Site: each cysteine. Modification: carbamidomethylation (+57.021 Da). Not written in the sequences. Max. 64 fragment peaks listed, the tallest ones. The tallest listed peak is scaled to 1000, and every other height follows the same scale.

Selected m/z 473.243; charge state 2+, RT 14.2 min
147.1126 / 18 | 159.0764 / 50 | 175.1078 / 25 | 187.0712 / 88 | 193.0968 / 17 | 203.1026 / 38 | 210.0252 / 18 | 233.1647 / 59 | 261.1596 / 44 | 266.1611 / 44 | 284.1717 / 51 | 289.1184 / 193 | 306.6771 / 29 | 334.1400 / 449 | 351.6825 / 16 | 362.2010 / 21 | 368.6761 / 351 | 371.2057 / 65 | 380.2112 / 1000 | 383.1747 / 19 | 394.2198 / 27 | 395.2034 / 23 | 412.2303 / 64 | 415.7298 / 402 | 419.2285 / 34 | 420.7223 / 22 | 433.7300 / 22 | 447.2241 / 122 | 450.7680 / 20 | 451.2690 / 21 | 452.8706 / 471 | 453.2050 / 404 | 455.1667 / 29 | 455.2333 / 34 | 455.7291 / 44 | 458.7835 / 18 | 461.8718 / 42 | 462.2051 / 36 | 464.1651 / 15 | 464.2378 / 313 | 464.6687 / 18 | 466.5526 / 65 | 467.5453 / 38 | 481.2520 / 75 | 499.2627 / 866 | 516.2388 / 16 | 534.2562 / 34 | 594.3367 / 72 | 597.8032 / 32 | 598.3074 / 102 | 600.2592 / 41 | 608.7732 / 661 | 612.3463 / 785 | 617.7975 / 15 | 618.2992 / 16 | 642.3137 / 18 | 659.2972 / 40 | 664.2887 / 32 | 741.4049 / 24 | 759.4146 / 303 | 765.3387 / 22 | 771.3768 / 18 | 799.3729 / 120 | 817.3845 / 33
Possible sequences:
* DAFLSQHK (99%)
Mods: none | Chemical formula: C42H64N12O13 | Calculated monoisotopic mass: 944.4716 Da | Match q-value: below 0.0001 | Order not shown by the fragments: none
Peak annotations:
147.1126 / 18 y1 | 159.0764 / 50 a2 | 175.1078 / 25 ? | 187.0712 / 88 b2 | 193.0968 / 17 ? | 203.1026 / 38 ? | 210.0252 / 18 ? | 233.1647 / 59 int(FL-CO) | 261.1596 / 44 int(FL) | 266.1611 / 44 y2-H2O | 284.1717 / 51 y2 | 289.1184 / 193 ? | 306.6771 / 29 y5 2+ | 334.1400 / 449 b3 | 351.6825 / 16 ? | 362.2010 / 21 ? | 368.6761 / 351 ? | 371.2057 / 65 y6-H2O 2+ | 380.2112 / 1000 y6 2+ | 383.1747 / 19 ? | 394.2198 / 27 y3-H2O | 395.2034 / 23 y3-NH3 | 412.2303 / 64 y3 | 415.7298 / 402 y7 2+ | 419.2285 / 34 a4 | 420.7223 / 22 ? | 433.7300 / 22 ? | 447.2241 / 122 b4 | 450.7680 / 20 ? | 451.2690 / 21 ? | 452.8706 / 471 ? | 453.2050 / 404 ? | 455.1667 / 29 ? | 455.2333 / 34 ? | 455.7291 / 44 ? | 458.7835 / 18 ? | 461.8718 / 42 ? | 462.2051 / 36 ? | 464.1651 / 15 ? | 464.2378 / 313 precursor-H2O 2+ | 464.6687 / 18 ? | 466.5526 / 65 ? | 467.5453 / 38 ? | 481.2520 / 75 y4-H2O | 499.2627 / 866 y4 | 516.2388 / 16 ? | 534.2562 / 34 b5 | 594.3367 / 72 y5-H2O | 597.8032 / 32 ? | 598.3074 / 102 ? | 600.2592 / 41 ? | 608.7732 / 661 ? | 612.3463 / 785 y5 | 617.7975 / 15 ? | 618.2992 / 16 ? | 642.3137 / 18 ? | 659.2972 / 40 ? | 664.2887 / 32 ? | 741.4049 / 24 y6-H2O | 759.4146 / 303 y6 | 765.3387 / 22 ? | 771.3768 / 18 a7 | 799.3729 / 120 b7 | 817.3845 / 33 ?

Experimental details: The sample under study is from Staphylococcus aureus. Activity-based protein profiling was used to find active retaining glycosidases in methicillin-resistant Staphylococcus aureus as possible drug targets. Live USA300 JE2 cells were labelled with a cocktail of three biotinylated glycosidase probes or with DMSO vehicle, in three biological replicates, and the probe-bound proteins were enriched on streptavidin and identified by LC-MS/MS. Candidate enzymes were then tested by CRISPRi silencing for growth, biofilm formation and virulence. Conditions of this sample: strain: USA300 JE2; material: cells; medium: tryptic soy agar with 100 mM MgCl2; time: 24 h growth; extract: streptavidin enrichment of probe-labelled proteins. Cleavage enzyme: trypsin. Acquisition details: instrument LTQ Orbitrap, fragmentation CID.